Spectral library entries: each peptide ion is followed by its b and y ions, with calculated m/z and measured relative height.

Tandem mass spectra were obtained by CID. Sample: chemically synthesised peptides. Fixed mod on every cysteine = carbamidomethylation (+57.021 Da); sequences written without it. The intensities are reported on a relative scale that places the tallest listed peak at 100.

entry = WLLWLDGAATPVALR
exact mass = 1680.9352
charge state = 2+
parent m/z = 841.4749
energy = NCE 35
|mz|RelativeIntensity|Ion|
|---|---|---|
|288.203|4|y2|
|300.171|19|b2|
|359.240|8|y3|
|399.745|2|y8(2+)|
|413.255|25|b3|
|428.256|2|y9(2+)|
|458.309|4|y4|
|542.311|2|y11(2+)|
|555.361|100|y5|
|599.334|26|b4|
|635.351|8|y12(2+)|
|656.409|95|y6|
|691.893|22|y13(2+)|
|712.418|46|b5|
|727.446|92|y7|
|748.435|4|y14(2+)|
|798.483|26|y8|
|827.445|28|b6|
|855.505|58|y9|
|884.466|8|b7|
|955.504|31|b8|
|970.532|80|y10|
|1026.541|41|b9|
|1083.616|50|y11|
|1127.588|34|b10|
|1224.641|3|b11|
|1269.695|43|y12|
|1323.710|11|b12|
|1382.779|8|y13|
|1394.747|3|b13|
|1507.831|6|b14|

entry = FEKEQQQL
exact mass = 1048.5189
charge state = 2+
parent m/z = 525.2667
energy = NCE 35
|mz|RelativeIntensity|Ion|
|---|---|---|
|260.160|15|y2|
|277.118|42|b2|
|331.661|1|b5(2+)|
|387.211|10|y6(2+)|
|388.219|12|y3|
|395.690|11|b6(2+)|
|405.213|9|b3|
|451.733|4|y7(2+)|
|459.719|92|b7(2+)|
|516.278|77|y4|
|534.256|12|b4|
|645.320|15|y5|
|662.314|28|b5|
|773.415|100|y6|
|790.373|49|b6|
|902.458|5|y7|
|918.432|9|b7|

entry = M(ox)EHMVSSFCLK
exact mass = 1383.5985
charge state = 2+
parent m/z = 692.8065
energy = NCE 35
|mz|RelativeIntensity|Ion|
|---|---|---|
|260.197|1|y2|
|277.085|9|b2|
|366.146|8|b6(2+)|
|371.184|2|y6(2+)|
|420.228|5|y3|
|545.185|13|b4|
|554.768|12|y9(2+)|
|563.212|100|b9(2+)|
|567.296|3|y4|
|619.754|2|b10(2+)|
|644.253|14|b5|
|654.328|7|y5|
|731.285|5|b6|
|741.360|24|y6|
|818.317|1|b7|
|840.428|26|y7|
|965.386|3|b8|
|1108.528|7|y9|
|1125.416|3|b9|
|1237.570|1|y10|
|1238.500|6|b10|

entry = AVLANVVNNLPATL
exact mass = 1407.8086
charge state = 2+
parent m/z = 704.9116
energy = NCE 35
|mz|RelativeIntensity|Ion|
|---|---|---|
|233.150|7|y2|
|284.197|3|b3|
|355.234|4|b4|
|401.239|65|y4|
|469.277|5|b5|
|514.324|12|y5|
|568.345|32|b6|
|628.366|5|y6|
|667.414|23|b7|
|742.409|38|y7|
|781.457|4|b8|
|841.478|32|y8|
|895.500|12|b9|
|940.546|4|y9|
|1008.584|100|b10|
|1054.589|5|y10|
|1105.636|3|b11|
|1125.626|4|y11|
|1176.674|12|b12|
|1277.721|2|b13|

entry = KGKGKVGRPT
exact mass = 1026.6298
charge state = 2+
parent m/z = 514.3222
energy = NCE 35
|mz|RelativeIntensity|Ion|
|---|---|---|
|186.124|10|b2|
|217.118|10|y2|
|314.219|20|b3|
|328.216|3|b7(2+)|
|329.206|2|y6(2+)|
|357.716|7|y7(2+)|
|371.240|6|b4|
|373.219|2|y3|
|406.267|15|b8(2+)|
|421.764|33|y8(2+)|
|430.241|25|y4|
|450.275|100|y9(2+)|
|454.793|43|b9(2+)|
|499.335|38|b5|
|529.309|33|y5|
|598.404|4|b6|
|655.425|11|b7|
|657.404|21|y6|
|714.426|62|y7|
|811.526|12|b8|
|842.521|9|y8|
|899.542|22|y9|

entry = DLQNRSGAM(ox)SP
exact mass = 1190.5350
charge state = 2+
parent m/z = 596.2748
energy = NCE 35
|mz|RelativeIntensity|Ion|
|---|---|---|
|229.118|2|b2|
|350.138|72|y3|
|357.177|2|b3|
|357.680|1|b6(2+)|
|421.175|2|y4|
|471.220|2|b4|
|478.197|10|y5|
|482.219|34|y9(2+)|
|495.227|1|b9(2+)|
|538.743|4|b10(2+)|
|565.229|27|y6|
|627.321|36|b5|
|714.353|15|b6|
|721.330|8|y7|
|771.374|11|b7|
|835.373|15|y8|
|842.411|100|b8|
|963.431|4|y9|

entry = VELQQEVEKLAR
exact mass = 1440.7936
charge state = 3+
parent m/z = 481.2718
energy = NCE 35
|mz|RelativeIntensity|Ion|
|---|---|---|
|229.118|11|b2|
|342.202|2|b3|
|358.227|1|y6(2+)|
|422.748|1|y7(2+)|
|487.335|1|y4|
|542.288|6|b9(2+)|
|550.807|8|y9(2+)|
|607.349|100|y10(2+)|
|671.870|16|y11(2+)|

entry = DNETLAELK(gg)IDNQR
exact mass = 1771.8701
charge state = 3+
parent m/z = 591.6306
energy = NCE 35
|mz|RelativeIntensity|Ion|
|---|---|---|
|175.119|2|y1|
|230.077|7|b2|
|266.627|2|y4(2+)|
|303.178|2|y2|
|323.169|3|y5(2+)|
|359.120|6|b3|
|417.220|7|y3|
|444.238|11|y6(2+)|
|460.167|11|b4|
|500.780|12|y7(2+)|
|532.247|18|y4|
|564.780|16|b9(2+)|
|573.251|100|b5|
|600.820|13|y9(2+)|
|621.322|1|b10(2+)|
|644.289|4|b6|
|645.331|17|y5|
|657.362|31|y10(2+)|
|678.836|5|b11(2+)|
|707.886|38|y11(2+)|
|735.857|2|b12(2+)|
|772.407|92|y12(2+)|
|773.331|24|b7|
|799.886|3|b13(2+)|
|829.429|13|y13(2+)|
|886.415|2|b8|
|887.469|5|y6|
|1128.553|1|b9|

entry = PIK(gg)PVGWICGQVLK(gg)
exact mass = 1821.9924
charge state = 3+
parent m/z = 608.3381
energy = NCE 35
|mz|RelativeIntensity|Ion|
|---|---|---|
|211.144|2|b2|
|261.156|93|y1|
|374.240|74|y2|
|409.713|20|y6(2+)|
|446.756|52|b7(2+)|
|453.282|23|b3|
|466.255|18|y7(2+)|
|473.308|16|y3|
|503.298|92|b8(2+)|
|550.335|2|b4|
|559.295|11|y8(2+)|
|583.313|45|b9(2+)|
|587.805|7|y9(2+)|
|601.367|1|y4|
|637.340|1|y10(2+)|
|649.403|12|b5|
|658.388|29|y5|
|675.853|26|b11(2+)|
|685.866|10|y11(2+)|
|706.425|9|b6|
|725.387|75|b12(2+)|
|781.929|100|b13(2+)|
|806.935|14|y12(2+)|
|818.419|81|y6|
|863.477|1|y13(2+)|
|892.504|25|b7|
|931.503|16|y7|
|1005.588|13|b8|

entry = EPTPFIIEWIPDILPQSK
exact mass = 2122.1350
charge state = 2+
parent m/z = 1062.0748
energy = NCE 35
|mz|RelativeIntensity|Ion|
|---|---|---|
|425.203|1|b4|
|459.256|19|y4|
|572.271|16|b5|
|663.359|2|y11(2+)|
|685.356|8|b6|
|719.901|4|y12(2+)|
|776.443|2|y13(2+)|
|798.440|5|b7|
|800.451|13|y7|
|849.977|4|y14(2+)|
|897.504|100|y8|
|898.503|67|y15(2+)|
|927.482|58|b8|
|949.027|9|y16(2+)|
|997.554|7|y17(2+)|
|1010.588|28|y9|
|1113.562|6|b9|
|1196.667|20|y10|
|1226.646|17|b10|
|1323.698|3|b11|
|1325.710|35|y11|
|1438.794|34|y12|
|1551.878|7|y13|
|1664.893|6|b14|
|1795.999|2|y15|
|1977.037|3|b17|